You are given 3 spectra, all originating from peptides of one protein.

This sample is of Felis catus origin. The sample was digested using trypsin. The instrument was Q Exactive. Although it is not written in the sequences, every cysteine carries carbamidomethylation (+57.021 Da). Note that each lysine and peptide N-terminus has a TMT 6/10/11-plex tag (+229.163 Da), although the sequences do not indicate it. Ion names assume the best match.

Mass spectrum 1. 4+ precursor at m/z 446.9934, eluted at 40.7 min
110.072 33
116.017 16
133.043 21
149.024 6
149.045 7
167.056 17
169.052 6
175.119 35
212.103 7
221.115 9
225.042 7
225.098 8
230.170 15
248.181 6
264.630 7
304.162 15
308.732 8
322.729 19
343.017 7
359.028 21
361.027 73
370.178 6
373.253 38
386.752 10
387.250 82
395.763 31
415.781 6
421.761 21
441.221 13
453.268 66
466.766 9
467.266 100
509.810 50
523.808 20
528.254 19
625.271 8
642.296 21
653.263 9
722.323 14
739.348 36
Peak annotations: y(1) = 175.119; y(2) = 304.162; y(3) = 441.221; y(3)++ = 221.115; y(4) = 528.254; y(4)++ = 264.630; y(5) = 642.296; y(6) = 739.348; y(6)++ = 370.178; b(2)++ = 322.729; b(3)++ = 387.250; b(4)++ = 467.266; b(5)++ = 523.808; y(5)-NH3 = 625.271; y(6)-NH3 = 722.323; int PN = 212.103; int SH = 225.098; immonium H = 110.072; immonium C(cam) = 133.043; whole tag = 230.170
Candidate sequences: {"GKECIPNSHER": "firm"}

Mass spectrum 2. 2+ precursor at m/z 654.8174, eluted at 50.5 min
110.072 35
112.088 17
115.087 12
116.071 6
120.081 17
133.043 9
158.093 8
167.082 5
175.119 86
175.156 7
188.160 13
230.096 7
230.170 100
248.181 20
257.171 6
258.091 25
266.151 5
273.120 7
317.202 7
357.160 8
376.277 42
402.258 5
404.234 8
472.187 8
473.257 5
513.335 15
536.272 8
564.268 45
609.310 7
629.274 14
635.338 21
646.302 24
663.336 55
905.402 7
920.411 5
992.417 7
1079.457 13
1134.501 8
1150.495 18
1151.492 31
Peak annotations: y(1) = 175.119; y(5) = 646.302; y(7) = 905.402; y(8) = 992.417; b(1) = 317.202; b(2) = 404.234; b(3) = 564.268; b(4) = 663.336; b(6) = 920.411; b(8) = 1134.501; y(1)-NH3 = 158.093; y(2)-NH3 = 273.120; y(5)-NH3 = 629.274; a(3) = 536.272; a(4) = 635.338; int CVP = 357.160; int PCVD = 472.187; immonium R-NH3 = 112.088; immonium C(cam) = 133.043; whole tag = 230.170
Candidate sequences: {"SSCVPCVDR": "firm"}

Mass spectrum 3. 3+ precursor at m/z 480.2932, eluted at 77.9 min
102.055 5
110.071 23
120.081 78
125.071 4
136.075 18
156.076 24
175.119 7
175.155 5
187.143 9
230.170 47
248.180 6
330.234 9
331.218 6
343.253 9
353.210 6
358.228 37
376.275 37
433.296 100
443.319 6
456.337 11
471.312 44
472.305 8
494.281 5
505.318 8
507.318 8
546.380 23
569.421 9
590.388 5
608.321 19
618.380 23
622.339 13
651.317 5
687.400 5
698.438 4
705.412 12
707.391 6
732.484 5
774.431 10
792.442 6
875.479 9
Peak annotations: y(1) = 376.275; y(2) = 433.296; y(3) = 546.380; b(1) = 358.228; b(2) = 471.312; b(3) = 618.380; b(4) = 705.412; b(5) = 792.442; b(4)-H2O = 687.400; b(5)-H2O = 774.431; b(6)-H2O = 875.479; a(1) = 330.234; a(2) = 443.319; a(3) = 590.388; immonium F = 120.081; whole tag = 230.170
Candidate sequences: {"QLFSSTLGK": "firm"}

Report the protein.
Serotransferrin (TF, A0ABI7XZV6).

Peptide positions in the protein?
SSCVPCVDR (175-183), QLFSSTLGK (307-315), GKECIPNSHER (532-542).

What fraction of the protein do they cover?
In residues: 29 of 708, or 4%.